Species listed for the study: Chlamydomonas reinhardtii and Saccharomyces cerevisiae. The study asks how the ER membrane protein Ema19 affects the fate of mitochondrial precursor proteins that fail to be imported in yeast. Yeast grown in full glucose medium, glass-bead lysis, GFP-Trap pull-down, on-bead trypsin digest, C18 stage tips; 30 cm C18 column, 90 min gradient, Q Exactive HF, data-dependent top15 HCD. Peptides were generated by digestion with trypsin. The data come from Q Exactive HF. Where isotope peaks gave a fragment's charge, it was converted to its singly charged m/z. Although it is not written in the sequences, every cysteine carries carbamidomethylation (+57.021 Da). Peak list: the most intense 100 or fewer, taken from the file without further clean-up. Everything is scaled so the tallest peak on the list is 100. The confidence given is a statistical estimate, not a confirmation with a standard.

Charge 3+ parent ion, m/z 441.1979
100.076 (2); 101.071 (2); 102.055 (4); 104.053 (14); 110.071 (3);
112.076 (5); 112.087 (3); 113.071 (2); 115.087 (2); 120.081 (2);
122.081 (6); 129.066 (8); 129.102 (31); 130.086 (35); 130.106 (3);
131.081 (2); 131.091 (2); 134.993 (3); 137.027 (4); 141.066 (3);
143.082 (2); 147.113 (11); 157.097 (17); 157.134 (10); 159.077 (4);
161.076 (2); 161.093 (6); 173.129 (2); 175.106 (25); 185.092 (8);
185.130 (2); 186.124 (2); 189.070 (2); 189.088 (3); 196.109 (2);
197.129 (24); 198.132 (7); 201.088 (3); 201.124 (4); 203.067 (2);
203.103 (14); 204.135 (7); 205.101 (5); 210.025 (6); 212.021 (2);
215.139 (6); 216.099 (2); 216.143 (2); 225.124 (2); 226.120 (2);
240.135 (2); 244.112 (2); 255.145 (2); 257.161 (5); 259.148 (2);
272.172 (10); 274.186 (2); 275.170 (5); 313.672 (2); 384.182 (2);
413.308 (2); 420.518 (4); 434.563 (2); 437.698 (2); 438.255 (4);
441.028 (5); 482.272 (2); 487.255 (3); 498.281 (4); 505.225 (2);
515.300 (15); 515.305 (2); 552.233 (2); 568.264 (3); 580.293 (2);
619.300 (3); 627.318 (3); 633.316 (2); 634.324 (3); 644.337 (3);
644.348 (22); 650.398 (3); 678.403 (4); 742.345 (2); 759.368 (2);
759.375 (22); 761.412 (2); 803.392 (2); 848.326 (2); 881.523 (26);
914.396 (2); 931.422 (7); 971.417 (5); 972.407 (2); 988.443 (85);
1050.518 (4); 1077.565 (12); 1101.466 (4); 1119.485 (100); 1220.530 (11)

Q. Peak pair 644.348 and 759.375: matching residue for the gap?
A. Delta = 115.027; match: aspartate (D) (residue mass 115.027).

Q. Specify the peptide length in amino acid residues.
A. The peptide has 12 residues.

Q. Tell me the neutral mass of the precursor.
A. 1320.572 Da; that is (m/z − 1.00728) times 3.

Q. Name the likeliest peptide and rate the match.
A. TTMGGDDESRPR (confidence 0.99)

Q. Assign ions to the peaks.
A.
* 102.055 = Imm-E
* 104.053 = Imm-M
* 112.087 = Imm-R-NH3
* 161.076 = internal-MG-CO
* 175.106 = a2
* 185.092 = b2-H2O
* 189.070 = internal-MG
* 203.103 = b2
* 255.145 = y2-NH3
* 272.172 = y2
* 313.672 = y5-H2O^2
* 498.281 = y4-NH3
* 515.305 = y4
* 627.318 = y5-NH3
* 644.348 = y5
* 742.345 = y6-NH3
* 759.375 = y6
* 914.396 = y8-NH3
* 931.422 = y8
* 971.417 = y9-NH3
* 988.443 = y9
* 1101.466 = y10-H2O
* 1119.485 = y10
* 1220.530 = y11

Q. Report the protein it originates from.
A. Ribosome biogenesis protein BMS1 (BMS1, Q08965, Saccharomyces cerevisiae), residues 1168 to 1179.